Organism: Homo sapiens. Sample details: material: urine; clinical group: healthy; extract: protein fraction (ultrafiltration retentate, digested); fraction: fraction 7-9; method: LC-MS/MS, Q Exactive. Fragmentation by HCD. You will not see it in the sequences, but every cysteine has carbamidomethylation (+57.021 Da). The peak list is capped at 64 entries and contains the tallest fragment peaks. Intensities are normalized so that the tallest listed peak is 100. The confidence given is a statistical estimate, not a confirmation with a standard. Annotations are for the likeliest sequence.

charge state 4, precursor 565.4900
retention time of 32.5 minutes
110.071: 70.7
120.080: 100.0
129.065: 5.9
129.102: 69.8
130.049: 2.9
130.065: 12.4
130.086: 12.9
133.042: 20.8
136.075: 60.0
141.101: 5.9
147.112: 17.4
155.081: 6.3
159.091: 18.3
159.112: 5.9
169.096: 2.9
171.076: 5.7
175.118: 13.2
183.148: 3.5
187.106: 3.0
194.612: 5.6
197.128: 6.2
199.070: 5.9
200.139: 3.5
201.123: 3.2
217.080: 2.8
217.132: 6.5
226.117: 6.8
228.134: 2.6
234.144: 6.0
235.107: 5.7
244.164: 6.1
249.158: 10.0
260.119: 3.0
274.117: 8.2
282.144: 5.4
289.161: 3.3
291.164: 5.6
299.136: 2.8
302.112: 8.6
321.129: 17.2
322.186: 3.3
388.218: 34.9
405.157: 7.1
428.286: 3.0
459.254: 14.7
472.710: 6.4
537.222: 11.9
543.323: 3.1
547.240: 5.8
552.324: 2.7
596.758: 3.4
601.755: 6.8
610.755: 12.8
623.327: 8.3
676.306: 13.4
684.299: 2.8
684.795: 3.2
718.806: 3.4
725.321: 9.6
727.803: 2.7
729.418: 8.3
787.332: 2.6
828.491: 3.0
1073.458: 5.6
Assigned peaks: 110.071 [Imm-H], 120.080 [Imm-F], 129.102 [y1-H2O], 130.086 [y1-NH3], 133.042 [Imm-C(cam)], 141.101 [internal-AP-CO], 147.112 [y1], 155.081 [internal-PG], 169.096 [internal-AP], 194.612 [y4^2+], 199.070 [internal-SE-H2O], 201.123 [a2], 217.080 [internal-SE], 226.117 [internal-APG], 234.144 [y2], 235.107 [internal-FS], 291.164 [y3], 388.218 [y4], 459.254 [y5], 472.710 [b7^2+], 537.222 [b8^2+], 601.755 [b9-H2O^2+], 610.755 [b9^2+], 676.306 [y7], 684.299 [b10^2+], 684.795 [b10^2+ isotope], 718.806 [b11-H2O^2+], 727.803 [b11^2+], 787.332 [y8-H2O], 1073.458 [b8]
Shortlist: {"IN(deam)HCRFDEFFSEGCAPGSK": 0.90}
Modified residues: deamidation on N2; Source protein: Serotransferrin (TF, P02787); Location: 490-508; Measured neutral mass: 2257.931 Da